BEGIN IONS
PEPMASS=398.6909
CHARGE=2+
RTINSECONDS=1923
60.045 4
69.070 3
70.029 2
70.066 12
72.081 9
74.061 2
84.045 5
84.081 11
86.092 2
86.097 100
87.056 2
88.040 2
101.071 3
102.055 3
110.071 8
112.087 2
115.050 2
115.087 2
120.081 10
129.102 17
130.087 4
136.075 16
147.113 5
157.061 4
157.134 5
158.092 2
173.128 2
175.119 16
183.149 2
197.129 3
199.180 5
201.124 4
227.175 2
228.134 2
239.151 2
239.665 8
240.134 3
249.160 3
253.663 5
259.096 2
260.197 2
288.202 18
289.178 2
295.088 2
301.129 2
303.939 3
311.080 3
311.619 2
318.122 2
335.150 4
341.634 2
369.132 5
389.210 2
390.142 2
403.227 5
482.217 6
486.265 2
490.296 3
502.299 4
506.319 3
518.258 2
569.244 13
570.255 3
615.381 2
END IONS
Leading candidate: GGLSFC[Carbamidomethyl]R
Conf.: 0.99
Chemical formula: C33H53N11O10S
Calculated monoisotopic mass: 795.3698 Da
Intensity explained: 44%
Bond coverage: 5 of 6
Species: Mus musculus
Observed mass: 795.367 Da
Order not fixed by the main ion series: none
Annotated peaks: immonium S (60.045); immonium L/I (86.097); a2 (87.056); immonium R-NH3 (112.087); b2 (115.050); immonium F (120.081); y1-NH3 (158.092); int(LS-CO) (173.128); y1 (175.119); int(LS) (201.124); b3 (228.134); y2-NH3 (318.122); y2 (335.150); y3 (482.217); y4 (569.244)

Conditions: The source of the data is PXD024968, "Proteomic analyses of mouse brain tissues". Sample origin: Mus musculus. The enzyme used for digestion was trypsin. Recorded with HCD fragmentation (instrument: Q Exactive HF).